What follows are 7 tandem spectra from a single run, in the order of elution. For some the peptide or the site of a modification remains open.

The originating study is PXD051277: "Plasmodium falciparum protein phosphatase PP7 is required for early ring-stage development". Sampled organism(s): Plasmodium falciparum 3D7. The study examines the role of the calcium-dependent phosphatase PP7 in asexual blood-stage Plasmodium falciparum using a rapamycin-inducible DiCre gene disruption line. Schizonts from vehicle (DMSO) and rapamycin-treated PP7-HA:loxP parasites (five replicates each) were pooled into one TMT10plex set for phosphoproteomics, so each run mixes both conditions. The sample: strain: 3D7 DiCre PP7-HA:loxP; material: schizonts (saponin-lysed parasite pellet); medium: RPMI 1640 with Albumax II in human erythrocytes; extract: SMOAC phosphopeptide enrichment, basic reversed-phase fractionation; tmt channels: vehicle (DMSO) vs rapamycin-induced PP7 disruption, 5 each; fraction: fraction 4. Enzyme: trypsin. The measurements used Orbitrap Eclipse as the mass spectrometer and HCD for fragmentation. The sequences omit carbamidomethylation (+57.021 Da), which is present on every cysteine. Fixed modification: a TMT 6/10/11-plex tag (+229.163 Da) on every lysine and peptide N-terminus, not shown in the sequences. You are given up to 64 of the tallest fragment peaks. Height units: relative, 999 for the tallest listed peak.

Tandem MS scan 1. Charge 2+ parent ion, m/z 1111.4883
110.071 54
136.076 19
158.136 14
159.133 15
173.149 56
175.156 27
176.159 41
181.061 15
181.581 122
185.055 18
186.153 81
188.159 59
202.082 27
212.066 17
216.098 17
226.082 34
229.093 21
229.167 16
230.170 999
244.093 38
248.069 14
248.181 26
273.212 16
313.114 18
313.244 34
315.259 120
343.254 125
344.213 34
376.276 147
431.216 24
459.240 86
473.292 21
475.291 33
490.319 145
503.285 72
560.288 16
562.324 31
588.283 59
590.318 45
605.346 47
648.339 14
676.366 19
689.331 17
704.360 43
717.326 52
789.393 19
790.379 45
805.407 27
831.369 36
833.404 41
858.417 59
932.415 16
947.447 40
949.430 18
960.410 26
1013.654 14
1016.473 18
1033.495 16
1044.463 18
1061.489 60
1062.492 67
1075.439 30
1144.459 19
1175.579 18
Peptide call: ICSNENNICS[+79.9663]DDNK via the M+1 peak
Chance of being right: 99%
Modifications: phosphorylation on S10 | Matched intensity: 61% | Measured neutral mass: 2220.962 Da (M+1 peak)
Peaks accounted for:
230.170,whole tag
315.259,a1
343.254,b1
376.276,y1
473.292,y2-17
475.291,a2
490.319,y2
503.285,b2
562.324,a3
590.318,b3
605.346,y3
676.366,a4
704.360,b4
789.393,y5-98
805.407,a5
833.404,b5
947.447,b6
949.430,y6-98
1033.495,a7
1044.463,b7-17
1061.489,b7
1062.492,b7 iso1

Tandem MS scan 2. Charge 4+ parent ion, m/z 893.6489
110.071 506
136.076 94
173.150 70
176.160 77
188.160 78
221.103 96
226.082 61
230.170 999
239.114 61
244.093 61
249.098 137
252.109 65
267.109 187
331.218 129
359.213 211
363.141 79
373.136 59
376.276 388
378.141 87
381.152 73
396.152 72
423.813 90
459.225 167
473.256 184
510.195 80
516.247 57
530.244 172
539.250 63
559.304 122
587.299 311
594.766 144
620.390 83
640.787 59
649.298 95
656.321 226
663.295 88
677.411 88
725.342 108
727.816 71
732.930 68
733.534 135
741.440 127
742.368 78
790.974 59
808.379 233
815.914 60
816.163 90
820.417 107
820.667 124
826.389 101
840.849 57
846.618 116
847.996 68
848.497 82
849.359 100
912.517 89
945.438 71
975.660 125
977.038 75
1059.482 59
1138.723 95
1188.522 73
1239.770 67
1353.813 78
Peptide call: ENNS[+79.9663]S[+79.9663]T[+79.9663]HNEHEENVQNTYELKK
Chance of being right: 45%
Measured neutral mass: 3570.566 Da
Peaks accounted for:
110.071,imm(H)
136.076,imm(Y)
226.082,int NE-18
230.170,whole tag
239.114,int EH-28
244.093,int NE
249.098,int EH-18
252.109,int HN
267.109,int EH
331.218,a1
359.213,b1
363.141,int HNE-18
373.136,int EEN
376.276,y1
378.141,int EHE-18
381.152,int HNE
396.152,int EHE
423.813,y3^2
473.256,b2
510.195,int NEHE
559.304,a3
587.299,b3
620.390,y6^2
656.321,b4-98
677.411,y7^2
732.930,y8-17^2
733.534,y2
741.440,y8^2
790.974,y9^2
846.618,y3
847.996,y10^2
848.497,y10^2 iso1
912.517,y11^2
975.660,y4
977.038,y12^2
1138.723,y5
1239.770,y6
1353.813,y7

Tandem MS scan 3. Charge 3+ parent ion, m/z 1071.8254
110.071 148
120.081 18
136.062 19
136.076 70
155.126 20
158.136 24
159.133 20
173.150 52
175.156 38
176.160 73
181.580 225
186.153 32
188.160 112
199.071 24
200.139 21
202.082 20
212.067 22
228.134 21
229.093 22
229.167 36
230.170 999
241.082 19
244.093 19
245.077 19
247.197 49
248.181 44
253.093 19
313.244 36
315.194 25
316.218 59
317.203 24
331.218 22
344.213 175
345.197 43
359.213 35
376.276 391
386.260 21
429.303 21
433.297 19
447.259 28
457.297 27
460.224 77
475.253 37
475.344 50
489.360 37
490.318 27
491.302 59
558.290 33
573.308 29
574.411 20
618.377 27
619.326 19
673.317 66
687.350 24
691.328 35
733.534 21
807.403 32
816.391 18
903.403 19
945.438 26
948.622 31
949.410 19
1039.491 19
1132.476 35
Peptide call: NMTDEES[+79.9663]NVISMSEGKDSNDDK via the M+1 peak
Chance of being right: 45%
Runners-up: NMTDEESNVIS[+79.9663]MSEGKDSNDDK via the M+1 peak (20%); NMTDEESNVISMS[+79.9663]EGKDSNDDK via the M+1 peak (20%)
Measured neutral mass: 3212.454 Da (M+1 peak)
Peaks accounted for (first sequence):
230.170,whole tag
316.218,a1
344.213,b1
376.276,y1
447.259,a2
475.253,b2
491.302,y2
558.290,b3-18
673.317,b4-18
691.328,b4
807.403,y5
949.410,b6
1132.476,b8-98

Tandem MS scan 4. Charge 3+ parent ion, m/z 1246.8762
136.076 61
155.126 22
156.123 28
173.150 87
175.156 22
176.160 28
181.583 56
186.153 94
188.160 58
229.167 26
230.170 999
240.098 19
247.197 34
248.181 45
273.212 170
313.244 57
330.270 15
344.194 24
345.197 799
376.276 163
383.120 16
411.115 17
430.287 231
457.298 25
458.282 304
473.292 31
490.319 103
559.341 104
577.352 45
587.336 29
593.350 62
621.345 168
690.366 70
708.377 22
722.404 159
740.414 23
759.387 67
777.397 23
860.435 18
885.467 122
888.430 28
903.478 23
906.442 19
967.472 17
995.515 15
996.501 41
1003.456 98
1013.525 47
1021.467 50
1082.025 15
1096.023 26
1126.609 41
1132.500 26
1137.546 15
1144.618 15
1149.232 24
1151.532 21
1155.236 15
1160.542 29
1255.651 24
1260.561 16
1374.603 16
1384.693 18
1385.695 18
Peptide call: DIYSS[+79.9663]EDEQNNS[+79.9663]KQEELQYYS[+79.9663]NK
Chance of being right: 55%
Measured neutral mass: 3737.607 Da
Peaks accounted for:
136.076,imm(Y)
230.170,whole tag
345.197,b1
376.276,y1
430.287,a2
458.282,b2
473.292,y2-17
490.319,y2
559.341,y3-98
593.350,a3
621.345,b3
690.366,b4-18
708.377,b4
722.404,y4-98
777.397,b5-98
885.467,y5-98
906.442,b6-98
1013.525,y6-98
1021.467,b7-98
1126.609,y7-98
1255.651,y8-98
1384.693,y9-98
1385.695,y9-98 iso1

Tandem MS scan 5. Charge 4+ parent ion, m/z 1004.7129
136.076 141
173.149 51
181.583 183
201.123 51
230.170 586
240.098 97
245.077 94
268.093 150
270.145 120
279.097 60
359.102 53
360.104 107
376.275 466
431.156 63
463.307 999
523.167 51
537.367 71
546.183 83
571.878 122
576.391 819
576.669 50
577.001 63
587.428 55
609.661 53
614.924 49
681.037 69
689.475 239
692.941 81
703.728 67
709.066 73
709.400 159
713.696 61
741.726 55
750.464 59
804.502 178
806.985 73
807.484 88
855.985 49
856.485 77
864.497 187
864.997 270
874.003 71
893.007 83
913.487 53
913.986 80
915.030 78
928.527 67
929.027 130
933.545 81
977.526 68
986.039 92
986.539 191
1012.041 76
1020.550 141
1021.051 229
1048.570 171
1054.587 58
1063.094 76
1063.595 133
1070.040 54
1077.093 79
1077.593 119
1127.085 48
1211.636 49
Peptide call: no reliable match
Measured neutral mass: 4014.822 Da

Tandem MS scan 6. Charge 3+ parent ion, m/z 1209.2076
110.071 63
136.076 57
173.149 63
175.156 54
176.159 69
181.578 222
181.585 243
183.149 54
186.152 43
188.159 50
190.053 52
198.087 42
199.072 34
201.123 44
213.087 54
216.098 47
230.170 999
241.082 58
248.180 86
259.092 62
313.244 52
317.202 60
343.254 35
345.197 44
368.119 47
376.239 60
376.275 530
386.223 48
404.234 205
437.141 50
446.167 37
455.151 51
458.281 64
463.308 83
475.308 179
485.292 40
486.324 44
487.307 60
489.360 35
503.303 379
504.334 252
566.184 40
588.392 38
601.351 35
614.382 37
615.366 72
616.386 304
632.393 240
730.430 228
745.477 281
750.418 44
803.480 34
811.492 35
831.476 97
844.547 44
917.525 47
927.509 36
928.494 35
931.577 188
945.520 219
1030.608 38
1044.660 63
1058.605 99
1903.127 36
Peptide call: SSVINTNIS[+79.9663]NNS[+79.9663]FDESSS[+79.9663]NDISVIQQK
Chance of being right: 15%
Runners-up: SSVINTNIS[+79.9663]NNS[+79.9663]FDES[+79.9663]SSNDISVIQQK (15%); SSVINTNIS[+79.9663]NNS[+79.9663]FDESS[+79.9663]SNDISVIQQK (10%); SSVINTNIS[+79.9663]NNSFDES[+79.9663]S[+79.9663]SNDISVIQQK (10%)
Measured neutral mass: 3624.601 Da
Peaks accounted for (first sequence):
198.087,int NT-18
201.123,int IS
216.098,int NT
230.170,whole tag
317.202,b1
376.239,a2
376.275,y1
386.223,b2-18
404.234,b2
475.308,a3
485.292,b3-18
486.324,y2-18
487.307,y2-17
503.303,b3
504.334,y2
588.392,a4
614.382,y3-18
615.366,y3-17
616.386,b4
632.393,y3
730.430,b5
745.477,y4
803.480,a6
831.476,b6
844.547,y5
917.525,a7
927.509,b7-18
928.494,b7-17
931.577,y6
945.520,b7
1030.608,a8
1044.660,y7
1058.605,b8

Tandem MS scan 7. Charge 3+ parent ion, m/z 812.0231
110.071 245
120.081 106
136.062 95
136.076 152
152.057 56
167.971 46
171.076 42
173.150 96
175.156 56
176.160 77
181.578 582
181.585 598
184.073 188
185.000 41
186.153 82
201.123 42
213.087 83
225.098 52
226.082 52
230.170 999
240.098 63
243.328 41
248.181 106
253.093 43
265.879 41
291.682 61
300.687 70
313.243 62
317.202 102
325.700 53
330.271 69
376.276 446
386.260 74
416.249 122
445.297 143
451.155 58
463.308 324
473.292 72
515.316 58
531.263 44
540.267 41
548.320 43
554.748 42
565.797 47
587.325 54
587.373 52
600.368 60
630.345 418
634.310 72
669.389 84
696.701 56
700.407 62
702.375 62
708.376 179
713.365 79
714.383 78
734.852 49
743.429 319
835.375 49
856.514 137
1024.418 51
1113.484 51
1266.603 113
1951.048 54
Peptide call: WVDLLSS[+79.9663]ES[+79.9663]NFS[+79.9663]HSK
Chance of being right: 35%
Runners-up: WVDLLS[+79.9663]S[+79.9663]ESNFS[+79.9663]HSK (30%); WVDLLS[+79.9663]SES[+79.9663]NFS[+79.9663]HSK (25%); WVDLLS[+79.9663]S[+79.9663]ES[+79.9663]NFSHSK (10%)
Measured neutral mass: 2433.047 Da
Peaks accounted for (first sequence):
110.071,imm(H)
120.081,imm(F)
230.170,whole tag
291.682,y3-18^2
300.687,y3^2
376.276,y1
416.249,b1
445.297,y2-18
463.308,y2
515.316,b2
600.368,y3
630.345,b3
669.389,y4-98
743.429,b4
856.514,b5